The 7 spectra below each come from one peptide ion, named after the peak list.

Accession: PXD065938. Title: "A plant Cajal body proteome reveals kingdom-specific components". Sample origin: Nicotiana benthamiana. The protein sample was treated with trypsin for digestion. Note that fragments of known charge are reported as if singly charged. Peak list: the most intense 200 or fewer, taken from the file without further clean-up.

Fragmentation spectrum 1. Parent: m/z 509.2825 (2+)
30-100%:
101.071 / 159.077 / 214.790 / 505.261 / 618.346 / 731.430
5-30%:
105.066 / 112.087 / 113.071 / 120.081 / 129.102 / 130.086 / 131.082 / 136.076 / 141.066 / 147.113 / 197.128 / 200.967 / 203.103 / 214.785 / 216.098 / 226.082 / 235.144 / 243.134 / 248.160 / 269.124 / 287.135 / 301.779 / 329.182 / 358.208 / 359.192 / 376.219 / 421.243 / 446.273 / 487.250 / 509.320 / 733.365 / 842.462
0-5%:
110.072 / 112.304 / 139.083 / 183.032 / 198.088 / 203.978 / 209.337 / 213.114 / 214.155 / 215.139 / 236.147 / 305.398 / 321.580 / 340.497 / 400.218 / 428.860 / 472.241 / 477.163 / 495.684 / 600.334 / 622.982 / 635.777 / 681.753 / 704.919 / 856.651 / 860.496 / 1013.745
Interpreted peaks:
y(5)	618.346
y(6)	731.430
Imm-Q	101.071
y(4)	505.261
b(2)	159.077
internal SQ	216.098
a(2)	131.082
b(3)	287.135
y(7)-NH3	842.462
y(2)	248.160
b(3)-H2O	269.124
y(3)	376.219
y(1)	147.113
y(4)-H2O	487.250
y(1)-H2O	129.102
b(2)-H2O	141.066
y(7)-H2O 2+	421.243
internal LE	243.134
y(3)-H2O	358.208
y(3)-NH3	359.192
internal SQL	329.182
y(1)-NH3	130.086
b(4)	400.218
internal LEQT	472.241
y(5)-H2O	600.334
internal LE-CO	215.139
internal SQ-H2O	198.088
Leading candidate: ASQLLEQTK (prob. 99%)
Monoisotopic mass: 1016.5502 Da
Cleavages seen: 7 of 8

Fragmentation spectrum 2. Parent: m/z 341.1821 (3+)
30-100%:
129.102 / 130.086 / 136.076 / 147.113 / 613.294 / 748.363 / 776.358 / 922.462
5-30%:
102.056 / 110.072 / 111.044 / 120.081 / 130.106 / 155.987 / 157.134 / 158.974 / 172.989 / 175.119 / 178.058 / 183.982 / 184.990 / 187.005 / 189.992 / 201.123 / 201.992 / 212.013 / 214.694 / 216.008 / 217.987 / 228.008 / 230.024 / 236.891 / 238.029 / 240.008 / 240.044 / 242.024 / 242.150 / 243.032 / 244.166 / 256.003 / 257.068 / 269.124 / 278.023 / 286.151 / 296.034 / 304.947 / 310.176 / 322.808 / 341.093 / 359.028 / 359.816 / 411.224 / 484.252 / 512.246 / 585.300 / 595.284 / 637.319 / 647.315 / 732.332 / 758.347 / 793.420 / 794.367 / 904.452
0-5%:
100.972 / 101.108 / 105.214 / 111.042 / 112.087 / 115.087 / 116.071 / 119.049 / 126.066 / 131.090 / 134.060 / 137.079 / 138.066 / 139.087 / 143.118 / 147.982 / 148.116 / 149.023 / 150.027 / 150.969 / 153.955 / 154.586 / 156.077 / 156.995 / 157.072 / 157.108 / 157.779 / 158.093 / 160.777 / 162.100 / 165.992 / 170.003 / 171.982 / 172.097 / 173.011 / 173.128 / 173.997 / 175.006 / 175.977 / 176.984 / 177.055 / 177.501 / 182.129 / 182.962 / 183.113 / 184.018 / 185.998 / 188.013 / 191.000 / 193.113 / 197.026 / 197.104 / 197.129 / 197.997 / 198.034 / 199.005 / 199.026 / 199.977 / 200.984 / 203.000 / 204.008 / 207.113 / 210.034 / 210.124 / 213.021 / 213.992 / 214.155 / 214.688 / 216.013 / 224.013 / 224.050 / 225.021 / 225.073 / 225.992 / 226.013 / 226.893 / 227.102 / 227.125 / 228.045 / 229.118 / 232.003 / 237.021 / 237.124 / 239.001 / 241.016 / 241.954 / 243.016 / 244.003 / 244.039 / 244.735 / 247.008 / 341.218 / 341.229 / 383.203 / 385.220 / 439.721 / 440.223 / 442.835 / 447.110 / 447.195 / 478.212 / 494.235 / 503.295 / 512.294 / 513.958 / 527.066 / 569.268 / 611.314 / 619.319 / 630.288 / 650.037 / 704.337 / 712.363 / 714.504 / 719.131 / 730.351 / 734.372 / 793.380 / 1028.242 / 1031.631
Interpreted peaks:
y(7)	922.462
y(1)-H2O	129.102
Imm-Y	136.076
y(1)	147.113
y(1)-NH3	130.086
y(6)	793.420
y(7)-H2O	904.452
internal ERPE	512.246
y(5)	637.319
y(2)	310.176
a(2)	201.123
y(3)	411.224
internal RPET	484.252
Imm-E	102.056
y(1)-H2O iso1	130.106
b(2)	229.118
b(6)	712.363
Imm-Y iso1	137.079
y(1)-NH3 iso1	131.090
y(1) iso1	148.116
Imm-R-NH3	112.087
b(5)	611.314
Imm-K	101.108
b(3)	385.220
internal ERP	383.203
b(3) 2+	193.113
Leading candidate: VERPETYK (prob. 99%)
Monoisotopic mass: 1020.5240 Da
Cleavages seen: 6 of 7

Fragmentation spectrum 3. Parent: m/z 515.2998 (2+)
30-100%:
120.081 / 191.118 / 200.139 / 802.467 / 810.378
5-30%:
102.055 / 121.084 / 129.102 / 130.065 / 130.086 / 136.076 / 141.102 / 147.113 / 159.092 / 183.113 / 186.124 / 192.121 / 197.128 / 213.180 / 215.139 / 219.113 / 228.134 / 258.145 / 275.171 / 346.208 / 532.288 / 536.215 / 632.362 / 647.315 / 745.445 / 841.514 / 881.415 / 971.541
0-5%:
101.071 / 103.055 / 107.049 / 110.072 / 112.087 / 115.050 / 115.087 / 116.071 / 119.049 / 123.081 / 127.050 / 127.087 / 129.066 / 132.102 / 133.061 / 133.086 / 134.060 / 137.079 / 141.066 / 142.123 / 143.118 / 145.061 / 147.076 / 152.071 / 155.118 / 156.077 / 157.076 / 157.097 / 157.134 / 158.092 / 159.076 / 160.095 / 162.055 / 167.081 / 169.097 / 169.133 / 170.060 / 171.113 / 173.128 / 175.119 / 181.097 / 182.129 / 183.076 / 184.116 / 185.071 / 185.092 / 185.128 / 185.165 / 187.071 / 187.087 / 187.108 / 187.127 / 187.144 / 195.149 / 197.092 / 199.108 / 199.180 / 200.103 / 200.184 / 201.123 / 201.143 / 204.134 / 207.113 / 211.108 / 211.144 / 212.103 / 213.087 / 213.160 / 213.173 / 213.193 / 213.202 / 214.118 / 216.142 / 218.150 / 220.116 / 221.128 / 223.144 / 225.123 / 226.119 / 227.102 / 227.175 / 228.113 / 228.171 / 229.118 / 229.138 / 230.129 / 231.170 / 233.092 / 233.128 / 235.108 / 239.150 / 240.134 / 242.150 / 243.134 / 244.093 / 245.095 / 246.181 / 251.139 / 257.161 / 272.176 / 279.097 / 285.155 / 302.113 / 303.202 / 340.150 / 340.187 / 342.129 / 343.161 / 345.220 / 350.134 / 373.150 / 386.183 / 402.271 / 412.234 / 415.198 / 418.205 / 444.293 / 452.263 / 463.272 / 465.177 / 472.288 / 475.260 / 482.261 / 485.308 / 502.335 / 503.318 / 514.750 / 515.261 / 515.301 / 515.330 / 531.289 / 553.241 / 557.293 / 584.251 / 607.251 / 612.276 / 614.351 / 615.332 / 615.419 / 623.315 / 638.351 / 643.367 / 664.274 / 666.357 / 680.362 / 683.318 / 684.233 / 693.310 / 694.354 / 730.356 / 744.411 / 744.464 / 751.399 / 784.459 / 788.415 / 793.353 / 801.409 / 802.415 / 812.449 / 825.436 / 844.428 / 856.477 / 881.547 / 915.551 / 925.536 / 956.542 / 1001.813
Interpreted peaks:
y(8)	802.467
a(2)	200.139
y(1)-H2O	129.102
y(6)	632.362
y(1)	147.113
b(2)	228.134
y(7)	745.445
y(1)-NH3	130.086
Imm-E	102.055
y(3)	303.202
y(5)	503.318
a(3)	257.161
b(3)	285.155
a(2) iso1	201.143
parent 2+	515.301
y(2)	246.181
b(2)-NH3	211.108
y(6)-NH3	615.332
y(6)-H2O	614.351
y(4)	402.271
y(5)-H2O	485.308
y(8)-H2O	784.459
y(9)	915.551
y(2)-H2O	228.171
b(2) iso1	229.138
Leading candidate: NLGLETVGVK (prob. 99%)
Monoisotopic mass: 1028.5866 Da
Cleavages seen: 9 of 9

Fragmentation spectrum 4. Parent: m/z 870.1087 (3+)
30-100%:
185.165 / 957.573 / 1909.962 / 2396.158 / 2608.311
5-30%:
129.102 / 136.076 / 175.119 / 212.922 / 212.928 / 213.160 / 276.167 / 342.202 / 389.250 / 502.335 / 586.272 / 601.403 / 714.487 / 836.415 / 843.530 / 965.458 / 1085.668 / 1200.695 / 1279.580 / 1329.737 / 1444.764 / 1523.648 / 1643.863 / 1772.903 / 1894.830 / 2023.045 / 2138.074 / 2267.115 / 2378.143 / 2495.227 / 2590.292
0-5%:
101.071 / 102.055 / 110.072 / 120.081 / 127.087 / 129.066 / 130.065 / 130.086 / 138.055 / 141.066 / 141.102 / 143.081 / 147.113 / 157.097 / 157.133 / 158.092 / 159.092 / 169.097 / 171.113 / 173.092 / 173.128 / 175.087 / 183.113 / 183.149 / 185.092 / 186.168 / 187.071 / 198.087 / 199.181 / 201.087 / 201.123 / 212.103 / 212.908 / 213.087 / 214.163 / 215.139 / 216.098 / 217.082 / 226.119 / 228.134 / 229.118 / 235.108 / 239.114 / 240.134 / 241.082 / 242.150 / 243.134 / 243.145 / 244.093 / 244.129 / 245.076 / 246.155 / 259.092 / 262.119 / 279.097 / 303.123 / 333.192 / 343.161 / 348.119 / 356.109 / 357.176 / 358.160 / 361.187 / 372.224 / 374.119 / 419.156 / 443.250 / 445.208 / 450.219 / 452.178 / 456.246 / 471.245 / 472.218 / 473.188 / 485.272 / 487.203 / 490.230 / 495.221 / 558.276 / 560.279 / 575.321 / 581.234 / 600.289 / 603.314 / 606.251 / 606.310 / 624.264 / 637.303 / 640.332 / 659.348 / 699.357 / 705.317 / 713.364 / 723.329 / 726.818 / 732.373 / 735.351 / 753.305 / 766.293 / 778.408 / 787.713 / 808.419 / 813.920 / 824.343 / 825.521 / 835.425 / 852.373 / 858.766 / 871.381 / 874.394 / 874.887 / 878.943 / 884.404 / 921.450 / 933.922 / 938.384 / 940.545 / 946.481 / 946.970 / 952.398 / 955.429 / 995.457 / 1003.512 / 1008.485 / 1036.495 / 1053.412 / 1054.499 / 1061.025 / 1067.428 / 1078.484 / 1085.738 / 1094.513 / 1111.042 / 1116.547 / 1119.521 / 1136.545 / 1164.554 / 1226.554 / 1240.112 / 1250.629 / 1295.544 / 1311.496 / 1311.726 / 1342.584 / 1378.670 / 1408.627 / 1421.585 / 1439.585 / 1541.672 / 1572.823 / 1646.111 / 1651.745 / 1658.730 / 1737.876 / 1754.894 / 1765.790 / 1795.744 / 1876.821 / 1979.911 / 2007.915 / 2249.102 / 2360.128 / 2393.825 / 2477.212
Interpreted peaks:
parent	2608.311
y(20)	2396.158
a(2)	185.165
y(8)	957.573
y(16)	1909.962
y(21)	2495.227
y(5)	601.403
b(2)	213.160
y(20)-H2O	2378.143
y(6)	714.487
y(7)	843.530
y(19)	2267.115
y(9)	1085.668
y(15)	1772.903
y(17)	2023.045
y(4)	502.335
y(14)	1643.863
y(18)	2138.074
y(1)	175.119
y(3)	389.250
y(11)	1329.737
b(5)	586.272
b(13)	1523.648
y(12)	1444.764
b(16)	1894.830
b(3)	342.202
b(7)	836.415
b(8)	965.458
y(2)	276.167
y(10)	1200.695
b(11)	1279.580
a(2) iso1	186.168
b(9)	1036.495
b(12)	1408.627
y(13)	1572.823
b(10)	1164.554
internal EED	374.119
internal VE	229.118
Imm-H	110.072
b(17)	2007.915
internal EED-H2O	356.109
y(19)-H2O	2249.102
y(21)-H2O	2477.212
b(2) iso1	214.163
internal DK	244.129
y(11)-H2O	1311.726
b(15)	1765.790
a(7)	808.419
y(15)-H2O	1754.894
internal EE	259.092
internal QD	244.093
b(4)	471.245
y(1)-NH3	158.092
y(8)-NH3	940.545
Imm-E	102.055
internal VEE	358.160
internal QD-CO	216.098
b(16)-H2O	1876.821
internal VEED	473.188
b(6)	699.357
a(17)	1979.911
Imm-Q	101.071
internal ED	245.076
internal NEIV	456.246
internal NEI	357.176
internal IT	215.139
y(3)-NH3	372.224
y(7)-H2O	825.521
internal VE-CO	201.123
y(16)-NH3 2+	946.970
internal EI	243.134
b(15)-H2O 2+	874.394
y(13)-NH3 2+	778.408
y(16)-H2O 2+	946.481
a(5)	558.276
a(4)	443.250
internal ED-CO	217.082
internal EEDL	487.203
y(14)-NH3 2+	813.920
internal EDLH	495.221
internal EA-CO	173.092
internal EE-H2O	241.082
y(17)-NH3 2+	1003.512
y(18)-NH3 2+	1061.025
b(14)	1651.745
internal KN	243.145
b(17)-H2O 2+	995.457
internal KNEI	485.272
internal EA	201.087
Leading candidate: IVEEDLHEAQDEDKNEIVIITR (prob. 99%)
Monoisotopic mass: 2607.3028 Da
Cleavages seen: 21 of 21

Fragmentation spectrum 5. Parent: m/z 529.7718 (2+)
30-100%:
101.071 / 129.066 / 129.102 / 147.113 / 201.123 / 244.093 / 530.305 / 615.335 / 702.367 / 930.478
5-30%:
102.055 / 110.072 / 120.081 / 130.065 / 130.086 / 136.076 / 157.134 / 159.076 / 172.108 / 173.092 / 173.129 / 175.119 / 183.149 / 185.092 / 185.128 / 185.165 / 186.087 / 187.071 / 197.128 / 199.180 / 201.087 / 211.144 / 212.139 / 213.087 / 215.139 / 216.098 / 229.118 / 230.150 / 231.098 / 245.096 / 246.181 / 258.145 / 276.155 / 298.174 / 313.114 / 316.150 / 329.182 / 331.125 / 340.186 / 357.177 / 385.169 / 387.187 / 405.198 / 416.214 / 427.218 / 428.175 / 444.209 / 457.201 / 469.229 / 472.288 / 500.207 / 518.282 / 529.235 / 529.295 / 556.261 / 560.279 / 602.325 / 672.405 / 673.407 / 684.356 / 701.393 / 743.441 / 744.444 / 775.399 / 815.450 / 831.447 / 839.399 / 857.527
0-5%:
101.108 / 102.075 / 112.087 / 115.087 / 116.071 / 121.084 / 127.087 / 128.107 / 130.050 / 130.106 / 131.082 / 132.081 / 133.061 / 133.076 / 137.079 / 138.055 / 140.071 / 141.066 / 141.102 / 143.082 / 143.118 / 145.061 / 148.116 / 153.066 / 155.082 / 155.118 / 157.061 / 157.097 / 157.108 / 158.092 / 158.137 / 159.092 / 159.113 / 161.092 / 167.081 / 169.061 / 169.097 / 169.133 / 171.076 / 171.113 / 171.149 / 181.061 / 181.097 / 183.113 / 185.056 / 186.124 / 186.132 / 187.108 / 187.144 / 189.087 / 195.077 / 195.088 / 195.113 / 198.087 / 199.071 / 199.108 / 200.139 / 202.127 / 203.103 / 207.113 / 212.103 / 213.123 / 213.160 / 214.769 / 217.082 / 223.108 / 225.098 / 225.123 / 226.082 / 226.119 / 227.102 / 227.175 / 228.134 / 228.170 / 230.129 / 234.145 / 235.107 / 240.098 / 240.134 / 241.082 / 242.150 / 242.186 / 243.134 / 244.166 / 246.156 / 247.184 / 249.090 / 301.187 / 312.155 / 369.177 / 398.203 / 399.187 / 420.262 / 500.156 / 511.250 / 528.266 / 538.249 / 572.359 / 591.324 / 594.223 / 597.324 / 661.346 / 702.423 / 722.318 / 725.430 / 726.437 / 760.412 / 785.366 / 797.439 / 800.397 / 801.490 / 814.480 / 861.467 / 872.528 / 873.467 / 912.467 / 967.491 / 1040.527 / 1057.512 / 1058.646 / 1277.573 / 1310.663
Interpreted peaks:
y(6)	702.367
y(5)	615.335
b(3)	244.093
b(2)	129.066
y(1)-H2O	129.102
a(2)	101.071
internal LS	201.123
y(8)	930.478
y(1)	147.113
y(7)	815.450
a(4)	329.182
internal DL	229.118
Imm-E	102.055
y(3)-H2O	387.187
y(2)	276.155
y(1)-NH3	130.086
y(3)	405.198
y(2)-H2O	258.145
internal PLE	340.186
internal PLEE	469.229
b(4)	357.177
internal SP	185.092
y(6)-H2O	684.356
internal SPLE	427.218
internal LS-CO	173.129
internal PL	211.144
internal LSP	298.174
internal PL-CO	183.149
b(5)	444.209
internal AD	187.071
b(3) iso1	245.096
a(3)	216.098
internal AD-CO	159.076
y(4)	518.282
internal DLS	316.150
internal LE-CO	215.139
a(5)	416.214
internal LE	243.134
internal SP-CO	157.097
y(5)-H2O	597.324
b(3)-H2O	226.082
internal SP-H2O	167.081
internal LS iso1	202.127
internal LS-H2O	183.113
y(8)-H2O	912.467
y(7)-H2O	797.439
internal LE-H2O	225.123
a(2) iso1	102.075
y(1) iso1	148.116
Imm-K	101.108
Leading candidate: GADLSPLEEK (prob. 99%)
Monoisotopic mass: 1057.5292 Da
Cleavages seen: 8 of 9

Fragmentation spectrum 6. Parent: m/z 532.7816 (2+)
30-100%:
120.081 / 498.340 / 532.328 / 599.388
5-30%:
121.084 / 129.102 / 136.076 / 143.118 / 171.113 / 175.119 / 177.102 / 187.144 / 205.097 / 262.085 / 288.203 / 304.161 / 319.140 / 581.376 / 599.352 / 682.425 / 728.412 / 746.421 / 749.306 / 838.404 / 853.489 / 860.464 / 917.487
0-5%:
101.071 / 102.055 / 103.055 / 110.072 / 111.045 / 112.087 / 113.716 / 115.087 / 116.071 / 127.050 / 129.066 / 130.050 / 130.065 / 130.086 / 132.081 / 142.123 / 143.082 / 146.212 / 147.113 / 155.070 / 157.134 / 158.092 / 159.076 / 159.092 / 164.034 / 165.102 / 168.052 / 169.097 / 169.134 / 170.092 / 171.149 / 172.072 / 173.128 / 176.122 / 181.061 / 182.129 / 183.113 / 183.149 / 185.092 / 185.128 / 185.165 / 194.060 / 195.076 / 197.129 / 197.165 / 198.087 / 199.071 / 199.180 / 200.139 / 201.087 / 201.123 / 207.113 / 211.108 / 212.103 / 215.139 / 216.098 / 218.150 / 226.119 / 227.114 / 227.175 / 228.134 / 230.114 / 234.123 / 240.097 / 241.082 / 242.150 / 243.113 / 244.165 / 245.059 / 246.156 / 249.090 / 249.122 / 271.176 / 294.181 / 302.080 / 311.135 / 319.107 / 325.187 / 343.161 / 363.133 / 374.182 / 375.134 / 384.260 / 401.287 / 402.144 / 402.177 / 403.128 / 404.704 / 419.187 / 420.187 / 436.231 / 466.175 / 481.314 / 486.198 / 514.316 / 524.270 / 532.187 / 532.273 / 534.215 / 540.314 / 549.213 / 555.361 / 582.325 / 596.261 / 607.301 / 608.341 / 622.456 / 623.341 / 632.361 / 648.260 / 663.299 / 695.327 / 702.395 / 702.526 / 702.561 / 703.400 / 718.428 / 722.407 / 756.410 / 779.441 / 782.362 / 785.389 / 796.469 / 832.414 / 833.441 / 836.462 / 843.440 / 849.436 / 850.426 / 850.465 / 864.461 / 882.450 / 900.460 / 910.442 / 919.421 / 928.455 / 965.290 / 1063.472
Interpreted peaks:
Imm-F	120.081
y(4)	498.340
y(5)	599.388
y(1)	175.119
y(6)	746.421
y(8)	917.487
b(3)	319.140
b(2)	205.097
y(7)	860.464
y(8)-CH4SO	853.489
y(6)-CH4SO	682.425
a(2)	177.102
y(2)	288.203
y(5)-H2O	581.376
internal NM[Oxidation]	262.085
Imm-F iso1	121.084
y(6)-H2O	728.412
internal LL-CO	199.180
y(8)-NH3	900.460
y(7)-CH4SO	796.469
y(3)	401.287
parent-NH3 2+	524.270
b(4)	466.175
y(7)-NH3	843.440
y(3)-NH3	384.260
y(2)-NH3	271.176
internal LL	227.175
internal GNM[Oxidation]	319.107
y(1)-NH3	158.092
b(4)-CH4SO	402.177
internal GN	172.072
y(1) iso1	176.122
y(4)-NH3	481.314
internal M[Oxidation]T	249.090
b(5)-H2O	549.213
internal NM[Oxidation]T	363.133
Imm-R-NH3	112.087
Leading candidate: FGNM[Oxidation]TPLLR (prob. 99%)
Monoisotopic mass: 1063.5485 Da
Cleavages seen: 8 of 8

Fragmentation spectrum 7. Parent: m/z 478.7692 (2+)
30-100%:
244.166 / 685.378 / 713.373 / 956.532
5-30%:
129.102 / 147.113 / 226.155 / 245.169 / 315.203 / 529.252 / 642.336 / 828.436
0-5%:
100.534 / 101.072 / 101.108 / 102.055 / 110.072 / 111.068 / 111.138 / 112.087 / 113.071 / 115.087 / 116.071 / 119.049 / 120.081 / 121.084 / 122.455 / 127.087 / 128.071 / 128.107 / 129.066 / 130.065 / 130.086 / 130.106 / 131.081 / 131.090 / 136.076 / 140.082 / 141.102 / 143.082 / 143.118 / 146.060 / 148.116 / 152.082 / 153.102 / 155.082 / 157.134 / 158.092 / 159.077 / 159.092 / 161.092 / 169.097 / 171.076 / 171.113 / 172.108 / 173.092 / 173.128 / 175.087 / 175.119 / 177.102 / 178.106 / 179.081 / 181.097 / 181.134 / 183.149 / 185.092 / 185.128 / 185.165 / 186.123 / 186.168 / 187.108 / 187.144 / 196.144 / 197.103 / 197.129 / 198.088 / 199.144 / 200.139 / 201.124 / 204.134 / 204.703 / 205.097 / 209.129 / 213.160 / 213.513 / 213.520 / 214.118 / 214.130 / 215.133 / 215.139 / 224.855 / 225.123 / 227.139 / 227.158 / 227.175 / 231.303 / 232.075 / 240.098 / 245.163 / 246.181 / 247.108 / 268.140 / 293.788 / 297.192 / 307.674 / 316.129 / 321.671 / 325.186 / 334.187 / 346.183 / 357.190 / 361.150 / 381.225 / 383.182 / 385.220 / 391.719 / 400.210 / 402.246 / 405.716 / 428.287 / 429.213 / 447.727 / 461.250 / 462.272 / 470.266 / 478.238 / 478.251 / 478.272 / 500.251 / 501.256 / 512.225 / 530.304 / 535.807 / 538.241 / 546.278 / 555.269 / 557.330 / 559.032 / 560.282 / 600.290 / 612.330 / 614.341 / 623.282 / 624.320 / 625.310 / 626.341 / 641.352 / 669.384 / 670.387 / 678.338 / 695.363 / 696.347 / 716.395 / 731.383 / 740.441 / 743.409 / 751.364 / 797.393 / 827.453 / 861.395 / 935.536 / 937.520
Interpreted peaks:
b(6)	713.373
y(2)	244.166
parent	956.532
a(6)	685.378
b(5)	642.336
y(1)-H2O	129.102
y(2)-H2O	226.155
b(4)	529.252
y(1)	147.113
y(3)	315.203
y(2) iso1	245.169
y(4)	428.287
a(5)	614.341
y(1)-NH3	130.086
Imm-K	101.108
b(2)	214.130
b(2)-NH3	197.103
y(2)-NH3	227.139
y(6)	743.409
a(4)	501.256
b(4)-NH3	512.225
internal AP	169.097
y(1)-H2O iso1	130.106
y(2)-H2O iso1	227.158
Imm-W	159.092
internal AP-CO	141.102
y(1) iso1	148.116
b(5)-NH3	625.310
b(6)-NH3	696.347
y(5)	557.330
internal WE	316.129
b(6) 2+	357.190
Imm-E	102.055
b(3)	400.210
b(3)-NH3	383.182
internal LA	185.128
b(2) iso1	215.133
y(3)-H2O	297.192
internal LA-CO	157.134
Imm-R-NH3	112.087
b(6)-H2O	695.363
internal WEL	429.213
internal WELA	500.251
b(7) 2+	405.716
b(5) 2+	321.671
b(5)-H2O	624.320
y(1)-NH3 iso1	131.090
Leading candidate: GRWELAPK (prob. 99%)
Monoisotopic mass: 955.5240 Da
Cleavages seen: 6 of 7